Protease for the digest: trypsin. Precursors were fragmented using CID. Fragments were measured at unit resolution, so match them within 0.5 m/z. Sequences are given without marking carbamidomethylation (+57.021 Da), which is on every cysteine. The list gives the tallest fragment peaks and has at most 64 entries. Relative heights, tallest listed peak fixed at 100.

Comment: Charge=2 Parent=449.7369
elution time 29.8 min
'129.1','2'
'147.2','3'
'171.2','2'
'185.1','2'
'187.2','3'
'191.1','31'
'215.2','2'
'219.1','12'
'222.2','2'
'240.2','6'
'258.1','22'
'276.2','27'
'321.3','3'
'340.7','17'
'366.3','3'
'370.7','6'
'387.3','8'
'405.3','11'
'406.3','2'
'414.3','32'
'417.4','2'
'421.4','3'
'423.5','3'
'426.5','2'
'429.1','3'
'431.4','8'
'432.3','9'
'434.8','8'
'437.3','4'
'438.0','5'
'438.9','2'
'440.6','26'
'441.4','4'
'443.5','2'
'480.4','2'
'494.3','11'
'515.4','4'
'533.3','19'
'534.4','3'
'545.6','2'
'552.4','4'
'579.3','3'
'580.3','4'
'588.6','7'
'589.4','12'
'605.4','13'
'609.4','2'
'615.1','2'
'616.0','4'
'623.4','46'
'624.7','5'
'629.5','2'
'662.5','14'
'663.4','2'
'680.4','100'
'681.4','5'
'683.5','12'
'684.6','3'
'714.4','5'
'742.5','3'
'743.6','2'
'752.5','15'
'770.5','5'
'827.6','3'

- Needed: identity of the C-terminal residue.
  Lysine (K).

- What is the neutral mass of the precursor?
  Result 897.459 Da; calc: (m/z − 1.00728) × 2.

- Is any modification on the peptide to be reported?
  None.

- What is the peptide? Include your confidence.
  1) AFFKEEK (confidence 0.99)

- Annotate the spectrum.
  147.2 [y1]; 191.1 [a2]; 219.1 [b2]; 258.1 [y2-H2O or y4-H2O++]; 276.2 [y2]; 340.7 [y5++]; 366.3 [b3]; 387.3 [y3-H2O]; 405.3 [y3]; 406.3 [y3 M+1]; 414.3 [y6++]; 440.6 [precursor-H2O++]; 494.3 [b4]; 515.4 [y4-H2O]; 533.3 [y4]; 534.4 [y4 M+1]; 605.4 [b5-H2O]; 623.4 [b5]; 680.4 [y5]; 681.4 [y5 M+1]; 752.5 [b6]; 827.6 [y6]

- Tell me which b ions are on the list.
  b2, b3, b4, b5 and b6.

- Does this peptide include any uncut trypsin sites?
  It contains 1, located after K4.

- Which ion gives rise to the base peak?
  m/z 680.4 is due to y5, that is, the last 5 residues (FKEEK), charge 1+.